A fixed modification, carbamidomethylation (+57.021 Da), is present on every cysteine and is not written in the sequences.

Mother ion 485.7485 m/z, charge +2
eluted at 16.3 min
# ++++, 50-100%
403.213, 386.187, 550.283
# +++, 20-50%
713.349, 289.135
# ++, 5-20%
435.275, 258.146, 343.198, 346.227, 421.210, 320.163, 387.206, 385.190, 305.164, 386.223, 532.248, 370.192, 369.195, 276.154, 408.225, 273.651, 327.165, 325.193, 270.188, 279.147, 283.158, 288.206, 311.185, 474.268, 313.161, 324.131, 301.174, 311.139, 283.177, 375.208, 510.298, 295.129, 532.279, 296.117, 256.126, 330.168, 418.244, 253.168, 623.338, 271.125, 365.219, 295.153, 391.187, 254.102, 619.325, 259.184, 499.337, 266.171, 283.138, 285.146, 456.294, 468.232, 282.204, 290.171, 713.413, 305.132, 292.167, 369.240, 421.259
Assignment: EKYFPMR (fair)
Neutral mass: 969.482 Da
Marked peaks: 403.213: y3; 550.283: y4; 713.349: y5; 258.146: b2; 421.210: b3; 289.135: y2-NH3; 386.187: y3-NH3; 292.167: KY internal; 311.139: YF internal

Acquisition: The sample comes from Hordeum vulgare. Experimental condition: strain: Morex. Digestion was done with trypsin. The instrument in this experiment was maXis.